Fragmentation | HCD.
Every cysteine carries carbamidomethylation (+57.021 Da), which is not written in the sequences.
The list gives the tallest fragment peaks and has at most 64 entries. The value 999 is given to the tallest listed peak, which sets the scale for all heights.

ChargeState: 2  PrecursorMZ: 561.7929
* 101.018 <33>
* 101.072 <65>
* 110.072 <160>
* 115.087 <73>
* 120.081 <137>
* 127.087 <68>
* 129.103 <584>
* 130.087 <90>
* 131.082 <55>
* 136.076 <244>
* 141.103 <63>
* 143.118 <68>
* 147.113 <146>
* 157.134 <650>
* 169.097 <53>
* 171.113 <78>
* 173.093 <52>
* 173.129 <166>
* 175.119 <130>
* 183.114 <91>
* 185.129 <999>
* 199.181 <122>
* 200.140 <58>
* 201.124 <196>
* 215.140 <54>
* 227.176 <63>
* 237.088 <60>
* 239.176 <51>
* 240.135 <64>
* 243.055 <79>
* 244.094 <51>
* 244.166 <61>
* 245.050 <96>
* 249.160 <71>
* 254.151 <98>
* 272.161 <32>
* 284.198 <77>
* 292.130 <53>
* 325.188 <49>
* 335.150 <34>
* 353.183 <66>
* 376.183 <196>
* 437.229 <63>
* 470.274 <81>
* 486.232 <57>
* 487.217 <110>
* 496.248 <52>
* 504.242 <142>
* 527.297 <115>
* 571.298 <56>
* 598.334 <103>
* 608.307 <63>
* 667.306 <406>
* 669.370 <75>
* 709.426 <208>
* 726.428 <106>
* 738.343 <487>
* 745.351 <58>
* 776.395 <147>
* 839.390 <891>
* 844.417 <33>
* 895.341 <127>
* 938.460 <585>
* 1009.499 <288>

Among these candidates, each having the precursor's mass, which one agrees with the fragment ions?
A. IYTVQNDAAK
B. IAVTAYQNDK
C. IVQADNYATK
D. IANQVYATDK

Candidate B.

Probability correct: 99%
Peak labels:
  101.072 immonium Q
  129.103 y1-H2O
  130.087 y1-NH3
  136.076 immonium Y
  143.118 int. AV-CO
  147.113 y1
  157.134 a2
  171.113 int. AV
  173.093 int. TA
  173.129 int. VT-CO
  183.114 int. VT-H2O
  185.129 b2
  201.124 int. VT
  254.151 int. AVT-H2O
  272.161 int. AVT
  284.198 b3
  292.130 int. YQ
  376.183 y3
  486.232 y4-H2O
  487.217 y4-NH3
  496.248 y9-H2O++
  504.242 y4
  667.306 y5
  738.343 y6
  839.390 y7
  844.417 b8-NH3
  938.460 y8
  1009.499 y9